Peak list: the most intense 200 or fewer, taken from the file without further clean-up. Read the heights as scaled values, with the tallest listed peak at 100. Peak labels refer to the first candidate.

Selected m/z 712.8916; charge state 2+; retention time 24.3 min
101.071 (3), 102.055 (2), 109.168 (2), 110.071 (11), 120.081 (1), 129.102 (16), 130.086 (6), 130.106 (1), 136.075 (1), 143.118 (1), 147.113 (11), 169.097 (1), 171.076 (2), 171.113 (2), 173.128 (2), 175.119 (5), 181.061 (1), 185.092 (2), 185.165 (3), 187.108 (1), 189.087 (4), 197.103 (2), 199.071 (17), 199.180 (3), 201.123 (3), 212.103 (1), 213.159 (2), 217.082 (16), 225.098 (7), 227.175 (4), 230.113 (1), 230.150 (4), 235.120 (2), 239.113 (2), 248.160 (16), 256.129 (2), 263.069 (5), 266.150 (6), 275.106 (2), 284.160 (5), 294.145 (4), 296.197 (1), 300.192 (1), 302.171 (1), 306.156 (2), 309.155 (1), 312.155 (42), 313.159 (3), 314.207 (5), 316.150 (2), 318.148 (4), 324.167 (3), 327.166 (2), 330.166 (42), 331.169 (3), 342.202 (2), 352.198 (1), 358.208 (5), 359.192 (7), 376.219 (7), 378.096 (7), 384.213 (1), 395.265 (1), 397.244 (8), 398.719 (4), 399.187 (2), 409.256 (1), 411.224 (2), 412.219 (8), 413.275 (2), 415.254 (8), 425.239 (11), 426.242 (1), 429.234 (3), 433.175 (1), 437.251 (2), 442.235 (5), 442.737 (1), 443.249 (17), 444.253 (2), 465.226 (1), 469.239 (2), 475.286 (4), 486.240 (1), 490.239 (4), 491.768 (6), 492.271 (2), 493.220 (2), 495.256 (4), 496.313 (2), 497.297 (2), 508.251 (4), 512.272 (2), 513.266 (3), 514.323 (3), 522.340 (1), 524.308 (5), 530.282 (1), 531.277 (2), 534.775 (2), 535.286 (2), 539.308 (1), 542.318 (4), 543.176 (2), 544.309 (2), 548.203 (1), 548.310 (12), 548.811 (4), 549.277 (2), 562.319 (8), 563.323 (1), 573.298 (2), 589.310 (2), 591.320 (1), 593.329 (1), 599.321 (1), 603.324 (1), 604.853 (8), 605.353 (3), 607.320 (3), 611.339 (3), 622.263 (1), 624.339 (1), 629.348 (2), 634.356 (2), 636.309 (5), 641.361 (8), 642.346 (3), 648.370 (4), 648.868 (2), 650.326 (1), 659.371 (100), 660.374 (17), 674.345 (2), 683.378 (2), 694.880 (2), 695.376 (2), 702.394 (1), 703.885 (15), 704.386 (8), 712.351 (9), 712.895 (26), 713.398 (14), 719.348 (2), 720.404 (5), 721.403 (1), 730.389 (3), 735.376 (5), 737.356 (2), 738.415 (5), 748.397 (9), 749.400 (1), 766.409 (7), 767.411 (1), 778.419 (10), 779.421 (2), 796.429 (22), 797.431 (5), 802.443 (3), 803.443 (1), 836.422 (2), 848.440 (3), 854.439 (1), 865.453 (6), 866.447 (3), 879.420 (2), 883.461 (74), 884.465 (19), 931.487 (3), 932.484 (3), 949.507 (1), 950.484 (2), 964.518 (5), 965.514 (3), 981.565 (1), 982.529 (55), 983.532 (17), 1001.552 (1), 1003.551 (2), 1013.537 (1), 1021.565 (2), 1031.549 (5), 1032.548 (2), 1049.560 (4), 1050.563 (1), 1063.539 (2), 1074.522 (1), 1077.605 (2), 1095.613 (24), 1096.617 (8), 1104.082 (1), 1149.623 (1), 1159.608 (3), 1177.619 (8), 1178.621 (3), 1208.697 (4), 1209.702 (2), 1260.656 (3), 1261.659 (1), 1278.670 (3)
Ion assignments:
* 147.113 = y1
* 248.160 = y2
* 376.219 = y3
* 475.286 = y4
* 562.319 = y5
* 659.371 = y6
* 796.429 = y7
* 398.719 = y7(2+)
* 883.461 = y8
* 442.235 = y8(2+)
* 982.529 = y9
* 491.768 = y9(2+)
* 1095.613 = y10
* 548.310 = y10(2+)
* 1208.697 = y11
* 604.853 = y11(2+)
* 648.370 = y12(2+)
* 217.082 = b2
* 330.166 = b3
* 443.249 = b4
* 542.318 = b5
* 629.348 = b6
* 766.409 = b7
* 950.484 = b9
* 1049.560 = b10
* 1177.619 = b11
* 589.310 = b11(2+)
* 1278.670 = b12
* 129.102 = y1-H2O
* 130.086 = y1-NH3
* 230.150 = y2-H2O
* 358.208 = y3-H2O
* 359.192 = y3-NH3
* 544.309 = y5-H2O
* 641.361 = y6-H2O
* 642.346 = y6-NH3
* 778.419 = y7-H2O
* 865.453 = y8-H2O
* 964.518 = y9-H2O
* 1077.605 = y10-H2O
* 539.308 = y10-H2O(2+)
* 199.071 = b2-H2O
* 312.155 = b3-H2O
* 425.239 = b4-H2O
* 524.308 = b5-H2O
* 611.339 = b6-H2O
* 748.397 = b7-H2O
* 932.484 = b9-H2O
* 1031.549 = b10-H2O
* 1159.608 = b11-H2O
* 1260.656 = b12-H2O
* 102.055 = a1
* 189.087 = a2
* 302.171 = a3
* 415.254 = a4
* 514.323 = a5
* 738.415 = a7
* 1021.565 = a10
* 1149.623 = a11
* 703.885 = precursor-H2O(2+)
* 712.895 = precursor(2+)
* 169.097 = int VS-H2O
* 173.128 = int SL-CO
* 185.092 = int PS
* 185.165 = int LV-CO
* 187.108 = int VS
* 197.103 = int SH-CO
* 199.180 = int LL-CO
* 201.123 = int SL
* 212.103 = int QT-H2O
* 213.159 = int LV
* 225.098 = int SH
* 227.175 = int LL
* 230.113 = int QT
* 235.120 = int HP
* 266.150 = int PSV-H2O
* 284.160 = int PSV
* 296.197 = int SLL-H2O
* 300.192 = int LVS
* 306.156 = int VSH-H2O
* 314.207 = int SLL
* 324.167 = int VSH
* 412.219 = int PSVQ
* 413.275 = int SLLV
* 437.251 = int LVSH
* 513.266 = int PSVQT
* 101.071 = Imm-Q
* 110.071 = Imm-H
* 130.106 = y1-H2O iso1
* 313.159 = b3-H2O iso1
* 331.169 = b3 iso1
* 426.242 = b4-H2O iso1
* 442.737 = y8(2+) iso1
* 444.253 = b4 iso1
* 492.271 = y9(2+) iso1
* 548.811 = y10(2+) iso1
* 563.323 = y5 iso1
* 605.353 = y11(2+) iso1
* 648.868 = y12(2+) iso1
* 660.374 = y6 iso1
* 704.386 = precursor-H2O(2+) iso1
* 713.398 = precursor(2+) iso1
* 749.400 = b7-H2O iso1
* 767.411 = b7 iso1
* 779.421 = y7-H2O iso1
* 797.431 = y7 iso1
* 884.465 = y8 iso1
* 965.514 = y9-H2O iso1
* 983.532 = y9 iso1
* 1032.548 = b10-H2O iso1
* 1050.563 = b10 iso1
* 1096.617 = y10 iso1
* 1178.621 = b11 iso1
* 1209.702 = y11 iso1
* 1261.659 = b12-H2O iso1
Sequence: ESLLVSHPSVQTK
ID confidence: near certain
Chemical formula: C62H105N17O21 | Calculated mass: 1423.7671 Da | Error: +1.1 ppm | Share of listed intensity explained: 83% | Source protein: Myopalladin (MYPN, Q86TC9) | Protein positions: 761-773 | Organism: Homo sapiens | Measured neutral mass: 1423.769 Da | Order taken from the database: none

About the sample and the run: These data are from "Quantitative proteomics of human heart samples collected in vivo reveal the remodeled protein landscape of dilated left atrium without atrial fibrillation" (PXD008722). The sample was prepared from Homo sapiens. Experimental condition: material: right atrium biopsy; clinical group: mitral valve regurgitation; fraction: 10. Cleavage enzyme: trypsin. Fragment spectra were generated by HCD and measured on Q Exactive.